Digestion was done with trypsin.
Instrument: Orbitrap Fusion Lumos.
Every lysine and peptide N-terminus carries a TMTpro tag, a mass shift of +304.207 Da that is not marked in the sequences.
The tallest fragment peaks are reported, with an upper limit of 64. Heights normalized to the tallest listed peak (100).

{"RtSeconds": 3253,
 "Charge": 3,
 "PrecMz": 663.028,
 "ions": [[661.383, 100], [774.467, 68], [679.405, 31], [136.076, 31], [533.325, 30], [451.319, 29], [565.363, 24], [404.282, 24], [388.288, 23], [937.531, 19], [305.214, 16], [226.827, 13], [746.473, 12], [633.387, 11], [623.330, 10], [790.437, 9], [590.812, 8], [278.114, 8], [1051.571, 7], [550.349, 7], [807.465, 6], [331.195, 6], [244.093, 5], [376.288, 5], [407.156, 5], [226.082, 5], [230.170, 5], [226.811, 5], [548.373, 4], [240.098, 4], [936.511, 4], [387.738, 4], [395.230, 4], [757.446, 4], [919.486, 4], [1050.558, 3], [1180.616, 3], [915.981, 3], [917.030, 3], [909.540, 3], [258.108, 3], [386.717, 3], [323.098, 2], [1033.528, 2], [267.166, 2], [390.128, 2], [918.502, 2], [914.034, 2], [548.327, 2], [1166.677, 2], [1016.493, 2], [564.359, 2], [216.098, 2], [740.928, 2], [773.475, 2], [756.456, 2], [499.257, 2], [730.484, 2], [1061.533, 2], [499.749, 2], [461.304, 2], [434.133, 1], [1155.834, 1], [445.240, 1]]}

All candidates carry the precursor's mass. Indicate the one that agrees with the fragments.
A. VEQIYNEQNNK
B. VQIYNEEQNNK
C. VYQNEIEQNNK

The answer is A.

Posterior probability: 0.99
Ion assignments: 136.076 -> imm. Y; 216.098 -> internal-NE-CO; 226.082 -> internal-NE-H2O; 240.098 -> internal-EQ-H2O; 244.093 -> internal-NE; 258.108 -> internal-EQ; 278.114 -> internal-YN; 305.214 -> cleaved tag; 376.288 -> a1; 404.282 -> b1; 407.156 -> internal-YNE; 451.319 -> y1; 533.325 -> b2; 565.363 -> y2; 633.387 -> a3; 661.383 -> b3; 679.405 -> y3; 746.473 -> a4; 756.456 -> b4-H2O; 757.446 -> b4-NH3; 774.467 -> b4; 790.437 -> y4-NH3; 807.465 -> y4; 909.540 -> a5; 918.502 -> y5-H2O; 919.486 -> y5-NH3; 936.511 -> y5; 937.531 -> b5; 1033.528 -> y6-NH3; 1050.558 -> y6; 1051.571 -> b6; 1180.616 -> b7